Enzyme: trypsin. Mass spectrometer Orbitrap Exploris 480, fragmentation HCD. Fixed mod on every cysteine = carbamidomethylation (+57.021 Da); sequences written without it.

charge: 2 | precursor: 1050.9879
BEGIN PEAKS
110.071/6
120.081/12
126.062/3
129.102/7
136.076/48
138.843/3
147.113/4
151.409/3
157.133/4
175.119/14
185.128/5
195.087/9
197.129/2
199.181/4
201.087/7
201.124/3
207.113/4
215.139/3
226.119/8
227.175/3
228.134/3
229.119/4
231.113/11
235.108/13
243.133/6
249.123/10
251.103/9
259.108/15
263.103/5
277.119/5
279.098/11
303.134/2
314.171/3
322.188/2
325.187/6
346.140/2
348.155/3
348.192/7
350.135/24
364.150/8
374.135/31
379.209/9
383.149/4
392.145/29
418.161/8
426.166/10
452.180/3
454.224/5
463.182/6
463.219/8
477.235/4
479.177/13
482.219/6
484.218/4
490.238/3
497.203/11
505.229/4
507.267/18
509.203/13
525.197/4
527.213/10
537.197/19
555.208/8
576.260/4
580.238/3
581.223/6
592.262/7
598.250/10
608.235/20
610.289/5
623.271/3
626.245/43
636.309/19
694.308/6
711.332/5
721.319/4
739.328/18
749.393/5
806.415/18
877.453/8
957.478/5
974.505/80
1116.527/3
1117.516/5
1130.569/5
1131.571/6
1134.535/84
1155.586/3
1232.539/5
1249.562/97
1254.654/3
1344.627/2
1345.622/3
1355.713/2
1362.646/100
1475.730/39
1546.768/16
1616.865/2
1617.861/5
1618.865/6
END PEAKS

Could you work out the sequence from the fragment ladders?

From precursor m/z 1050.9879 and charge 2+, the neutral mass comes to 2099.961 Da.

Stepping through the y ions from the C-terminus, beginning from water plus a proton (19.018):
y1 175.119: +156.101 = R
y2 322.188: +147.069 = F
y3 379.209: +57.021 = G
y4 507.267: +128.058 = Q
y5 636.309: +129.042 = E
y6 749.393: +113.084 = L/I
y7 806.415: +57.022 = G
y8 877.453: +71.038 = A
y9 974.505: +97.052 = P
y10 1134.535: +160.030 = C(+57.02)
y11 1249.562: +115.027 = D
y12 1362.646: +113.084 = L/I
y13 1475.730: +113.084 = L/I
y14 1546.768: +71.038 = A
The gap from the last y ion to the whole peptide (MH+) is 554.20, which corresponds to a stretch that the mass alone does not identify

Stepping through the b ions from the N-terminus, beginning from a proton (1.007):
b2 277.119: +276.112 = a gap that may be E + F (this step gives no order)
b3 392.145: +115.026 = D
b4 555.208: +163.063 = Y
b5 626.245: +71.037 = A
b6 739.328: +113.083 = L/I

So far the sequence reads {276.112}DYALLDCPAGLEQGFR, with masses in place of the unread parts. L is written for L/I.

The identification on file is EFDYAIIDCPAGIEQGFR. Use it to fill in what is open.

EF weighs 276.111, for the gap of 276.112.
Total: 2099.962 Da calculated, 2099.961 Da from the precursor.

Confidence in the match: confident, 99%
Ions assigned:
| m/z | ion |
|---|---|
| 120.081 | immonium F |
| 136.076 | immonium Y |
| 157.133 | internal AI-CO |
| 175.119 | y1 |
| 185.128 | internal AI |
| 199.181 | internal II-CO |
| 201.124 | internal ID-CO |
| 207.113 | internal YA-CO |
| 215.139 | internal IE-CO |
| 226.119 | internal PAG |
| 227.175 | internal II |
| 229.119 | internal ID |
| 235.108 | internal YA |
| 243.133 | internal IE |
| 249.123 | a2 |
| 251.103 | internal DY-CO |
| 259.108 | b2-H2O |
| 263.103 | internal FD |
| 277.119 | b2 |
| 279.098 | internal DY |
| 322.188 | y2 |
| 348.192 | internal YAI |
| 350.135 | internal DYA |
| 364.150 | a3 |
| 374.135 | b3-H2O |
| 379.209 | y3 |
| 392.145 | b3 |
| 426.166 | internal FDY |
| 463.219 | internal DYAI |
| 490.238 | y4-NH3 |
| 497.203 | internal FDYA |
| 507.267 | y4 |
| 527.213 | a4 |
| 537.197 | b4-H2O |
| 555.208 | b4 |
| 598.250 | a5 |
| 608.235 | b5-H2O |
| 626.245 | b5 |
| 636.309 | y5 |
| 711.332 | a6 |
| 721.319 | b6-H2O |
| 739.328 | b6 |
| 749.393 | y6 |
| 806.415 | y7 |
| 877.453 | y8 |
| 957.478 | y9-NH3 |
| 974.505 | y9 |
| 1116.527 | y10-H2O |
| 1117.516 | y10-NH3 |
| 1134.535 | y10 |
| 1232.539 | y11-NH3 |
| 1249.562 | y11 |
| 1344.627 | y12-H2O |
| 1345.622 | y12-NH3 |
| 1362.646 | y12 |
| 1475.730 | y13 |
| 1546.768 | y14 |